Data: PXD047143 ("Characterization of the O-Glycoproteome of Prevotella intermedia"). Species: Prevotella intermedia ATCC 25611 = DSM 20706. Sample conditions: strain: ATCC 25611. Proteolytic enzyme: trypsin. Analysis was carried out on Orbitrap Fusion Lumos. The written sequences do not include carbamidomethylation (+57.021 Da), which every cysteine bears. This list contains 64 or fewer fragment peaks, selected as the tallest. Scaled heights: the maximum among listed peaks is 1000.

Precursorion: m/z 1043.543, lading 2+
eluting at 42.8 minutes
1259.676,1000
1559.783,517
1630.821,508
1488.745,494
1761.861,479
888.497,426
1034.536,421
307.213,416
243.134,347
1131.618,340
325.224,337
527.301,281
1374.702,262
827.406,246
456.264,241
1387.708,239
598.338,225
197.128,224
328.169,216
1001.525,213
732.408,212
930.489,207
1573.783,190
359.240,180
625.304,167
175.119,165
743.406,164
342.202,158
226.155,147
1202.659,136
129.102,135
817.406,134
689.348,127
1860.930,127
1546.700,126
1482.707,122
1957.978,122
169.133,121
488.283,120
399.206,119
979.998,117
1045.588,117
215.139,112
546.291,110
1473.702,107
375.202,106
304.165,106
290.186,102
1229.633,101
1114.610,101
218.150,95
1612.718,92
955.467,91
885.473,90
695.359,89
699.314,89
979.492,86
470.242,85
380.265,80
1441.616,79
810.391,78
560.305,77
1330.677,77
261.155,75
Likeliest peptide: KPVMAANDGASGVGVMIEIAR (tentative); alternatively KPVMAANDGASGVGVMIELAR (tentative)
Mass alone cannot separate the I and L versions.
Precursor neutral mass: 2085.071 Da
Peak identities for the leading candidate: [(1259.676, "y(13)"), (1559.783, "y(16)"), (1630.821, "y(17)"), (1488.745, "y(15)"), (1761.861, "y(18)"), (888.497, "y(8)"), (1034.536, "precursor-H2O^2"), (307.213, "b(3)-H2O"), (243.134, "internal IE"), (1131.618, "y(11)"), (325.224, "b(3)"), (527.301, "b(5)"), (1374.702, "y(14)"), (827.406, "b(8)"), (456.264, "b(4)"), (598.338, "b(6)"), (197.128, "internal PV"), (328.169, "internal PVM"), (732.408, "y(6)"), (359.240, "y(3)"), (175.119, "y(1)"), (226.155, "b(2)"), (1202.659, "y(12)"), (1860.930, "y(19)"), (1957.978, "y(20)"), (169.133, "internal PV-CO"), (488.283, "y(4)"), (399.206, "internal PVMA"), (979.998, "y(20)^2 iso1"), (215.139, "internal IE-CO"), (955.467, "b(10)"), (695.359, "b(7)-NH3"), (979.492, "y(20)^2"), (470.242, "internal PVMAA")]
Likely co-fragmented peptide: AAVNGTWGTDIALQENVEAK (2+, m/z 1044.02): y(2) 218.150, y(5) 560.305, y(6) 689.348, y(7) 817.406, y(8) 930.489, y(9) 1001.525, y(10) 1114.610, y(11) 1229.633, y(12) 1330.677, y(13) 1387.708, y(14) 1573.783